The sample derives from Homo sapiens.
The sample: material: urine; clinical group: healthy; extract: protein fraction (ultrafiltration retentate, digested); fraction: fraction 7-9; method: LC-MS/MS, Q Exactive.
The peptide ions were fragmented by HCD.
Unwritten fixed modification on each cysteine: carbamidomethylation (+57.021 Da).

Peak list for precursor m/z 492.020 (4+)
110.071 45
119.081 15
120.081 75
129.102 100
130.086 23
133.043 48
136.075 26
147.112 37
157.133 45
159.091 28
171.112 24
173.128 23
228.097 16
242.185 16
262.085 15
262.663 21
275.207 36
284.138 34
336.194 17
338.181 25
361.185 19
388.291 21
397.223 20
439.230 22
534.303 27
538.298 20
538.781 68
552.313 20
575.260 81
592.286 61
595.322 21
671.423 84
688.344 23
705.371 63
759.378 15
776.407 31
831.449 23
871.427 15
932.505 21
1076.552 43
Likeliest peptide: KWYNLAIGSTCPWLKK
Match probability: 0.90
Share of listed intensity explained: 70% | Bond coverage: 10 of 15 | Protein: Protein AMBP (AMBP, P02760) | Residues: 43-58 | Species: Homo sapiens | Neutral mass: 1964.051 Da | Order taken from the database: K1-N4, G8-S9, P12-W13
Peak labels: {"y1-H2O": 129.102, "y1-NH3": 130.086, "Imm-C(cam)": 133.043, "Imm-Y": 136.075, "y1": 147.112, "Imm-W": 159.091, "int(IG)": 171.112, "int(LK)": 242.185, "int(TC)": 262.085, "y2": 275.207, "int(PW)": 284.138, "y3": 388.291, "int(PWL)": 397.223, "y9 2+": 538.781, "b4-NH3": 575.260, "b4": 592.286, "y10 2+": 595.322, "y5": 671.423, "b5-NH3": 688.344, "b5": 705.371, "b6-NH3": 759.378, "b6": 776.407, "y6": 831.449, "y7": 932.505, "y9": 1076.552}